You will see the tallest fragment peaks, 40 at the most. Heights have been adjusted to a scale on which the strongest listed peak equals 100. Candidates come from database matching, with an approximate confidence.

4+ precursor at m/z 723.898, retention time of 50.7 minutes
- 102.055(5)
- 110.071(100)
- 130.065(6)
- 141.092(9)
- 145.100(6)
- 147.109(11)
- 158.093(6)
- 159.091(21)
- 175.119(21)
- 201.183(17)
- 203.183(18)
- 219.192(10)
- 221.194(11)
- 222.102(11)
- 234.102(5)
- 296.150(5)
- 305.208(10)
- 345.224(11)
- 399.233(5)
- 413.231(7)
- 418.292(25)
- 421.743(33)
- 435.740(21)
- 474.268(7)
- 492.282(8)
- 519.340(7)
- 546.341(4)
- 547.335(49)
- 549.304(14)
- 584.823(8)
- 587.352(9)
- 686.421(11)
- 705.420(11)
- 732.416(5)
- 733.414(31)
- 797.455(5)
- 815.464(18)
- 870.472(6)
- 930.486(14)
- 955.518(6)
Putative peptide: [iTRAQ8plex]-IEWHLNAFNTK[iTRAQ8plex]DEVIEAVR
Confidence in the match: very high
Modifications: an iTRAQ 8-plex tag on the N-terminus and an iTRAQ 8-plex tag on K11
Molecular formula: C117[13C]14H206N34[15N]2O37
Calculated mass: 2891.5755 Da
Bonds covered: 15 of 18
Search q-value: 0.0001
Neutral mass: 2891.563 Da
Peak assignments: 102.055 = immonium E, 110.071 = immonium H, 158.093 = y1-NH3, 159.091 = immonium W, 175.119 = y1, 345.224 = y3, 399.233 = y7-H2O++, 418.292 = b1, 435.740 = b4++, 474.268 = y4, 492.282 = b5++, 519.340 = a2, 547.335 = b2, 549.304 = b6++, 584.823 = b7++, 587.352 = y5, 686.421 = y6, 705.420 = a3, 732.416 = y10++, 733.414 = b3, 797.455 = y7-H2O, 815.464 = y7, 870.472 = b4, 930.486 = y8, 955.518 = y14++

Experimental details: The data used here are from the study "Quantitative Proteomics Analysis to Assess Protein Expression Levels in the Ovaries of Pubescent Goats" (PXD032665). The sample analysed here came from Capra hircus. Sample conditions: strain: Anhui white goat; material: ovary; itraq mix: prepubertal and pubertal ovaries. The proteins were cleaved with trypsin. The spectra were recorded on Q Exactive HF.